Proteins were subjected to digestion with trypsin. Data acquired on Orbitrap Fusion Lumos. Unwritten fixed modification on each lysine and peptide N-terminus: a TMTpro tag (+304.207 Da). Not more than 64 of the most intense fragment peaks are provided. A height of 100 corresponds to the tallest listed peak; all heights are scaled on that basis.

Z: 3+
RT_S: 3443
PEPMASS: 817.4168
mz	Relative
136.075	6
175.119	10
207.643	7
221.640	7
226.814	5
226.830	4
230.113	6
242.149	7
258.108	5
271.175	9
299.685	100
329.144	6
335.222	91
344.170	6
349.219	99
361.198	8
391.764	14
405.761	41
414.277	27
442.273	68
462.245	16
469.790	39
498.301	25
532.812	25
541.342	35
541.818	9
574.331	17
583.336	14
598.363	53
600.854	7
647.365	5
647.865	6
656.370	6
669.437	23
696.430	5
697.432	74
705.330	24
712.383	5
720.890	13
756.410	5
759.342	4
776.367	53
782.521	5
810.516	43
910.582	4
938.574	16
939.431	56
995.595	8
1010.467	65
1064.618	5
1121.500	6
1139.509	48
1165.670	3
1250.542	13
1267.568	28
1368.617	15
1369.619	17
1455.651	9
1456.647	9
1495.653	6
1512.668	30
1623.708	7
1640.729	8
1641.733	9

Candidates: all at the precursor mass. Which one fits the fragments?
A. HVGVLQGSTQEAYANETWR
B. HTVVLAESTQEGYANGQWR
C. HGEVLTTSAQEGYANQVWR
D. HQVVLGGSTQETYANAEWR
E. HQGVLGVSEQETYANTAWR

A. Matched b and y ion counts: 31 for A, 4 for B, 4 for C, 17 for D and 9 for E.

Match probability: 0.99
Peak annotations:
175.119  y1+
361.198  y2+
462.245  y3+
705.330  y5+
776.367  y6+
939.431  y7+
1010.467  y8+
1139.509  y9+
1267.568  y10+
1368.617  y11+
1455.651  y12+
1512.668  y13+
1640.729  y14+
442.273  b1+
221.640  b1++
541.342  b2+
271.175  b2++
598.363  b3+
299.685  b3++
697.432  b4+
349.219  b4++
810.516  b5+
405.761  b5++
938.574  b6+
469.790  b6++
995.595  b7+
498.301  b7++
541.818  b8++
656.370  b10++
720.890  b11++
756.410  b12++
344.170  y2-NH3+
759.342  y6-NH3+
1121.500  y9-H2O+
1250.542  y10-NH3+
1495.653  y13-NH3+
1623.708  y14-NH3+
1064.618  b8-H2O+
532.812  b8-H2O++
1165.670  b9-H2O+
583.336  b9-H2O++
647.365  b10-H2O++
712.383  b11-NH3++
414.277  a1+
669.437  a4+
782.521  a5+
910.582  a6+
230.113  int(TQ)
242.149  int(LQ)
258.108  int(QE)
329.144  int(QEA)
136.075  Y immonium
647.865  b10-H2O++ isotope
1369.619  y11+ isotope
1456.647  y12+ isotope
1641.733  y14+ isotope